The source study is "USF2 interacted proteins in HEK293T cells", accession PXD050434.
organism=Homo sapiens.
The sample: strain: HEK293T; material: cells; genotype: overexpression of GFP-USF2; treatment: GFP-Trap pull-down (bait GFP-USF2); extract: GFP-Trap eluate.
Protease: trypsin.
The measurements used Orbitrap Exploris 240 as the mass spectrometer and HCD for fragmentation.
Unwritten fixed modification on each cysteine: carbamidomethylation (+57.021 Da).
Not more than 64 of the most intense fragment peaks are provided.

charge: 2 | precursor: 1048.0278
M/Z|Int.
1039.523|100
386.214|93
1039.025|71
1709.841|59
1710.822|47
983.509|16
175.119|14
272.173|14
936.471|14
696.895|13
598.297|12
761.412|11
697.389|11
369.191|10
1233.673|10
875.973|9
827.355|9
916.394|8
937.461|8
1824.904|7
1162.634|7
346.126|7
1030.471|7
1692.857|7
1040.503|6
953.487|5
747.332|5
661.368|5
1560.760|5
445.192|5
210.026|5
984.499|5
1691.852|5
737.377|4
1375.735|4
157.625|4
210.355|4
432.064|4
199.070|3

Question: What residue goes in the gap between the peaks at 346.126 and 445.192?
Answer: A gap of 99.066 fits valine (V), residue mass 99.068.

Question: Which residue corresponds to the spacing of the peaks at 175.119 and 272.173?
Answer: Difference 97.054, in line with proline (P) (residue mass 97.053).

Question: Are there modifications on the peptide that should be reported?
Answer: The answer is no.

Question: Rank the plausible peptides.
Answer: ESEVEEAAAIIAQRPDNPR
Probability correct: 99%
Other candidates: none

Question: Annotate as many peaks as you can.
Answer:
  1039.523 precursor-NH3²⁺
  386.214 y3
  1039.025 precursor-H2O²⁺
  1709.841 b16
  983.509 y18²⁺
  175.119 y1
  272.173 y2
  936.471 y8-NH3
  696.895 y13²⁺
  598.297 y5
  761.412 y14²⁺
  369.191 y3-NH3
  1233.673 y11-NH3
  827.355 b8-H2O
  916.394 b9
  1162.634 y10-NH3
  346.126 b3
  1692.857 b16-H2O iso1
  953.487 y8
  661.368 y12²⁺
  445.192 b4
  1691.852 b16-H2O
  737.377 y6-NH3
  1375.735 y13-NH3
  199.070 b2-H2O

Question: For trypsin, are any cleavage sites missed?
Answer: Zero.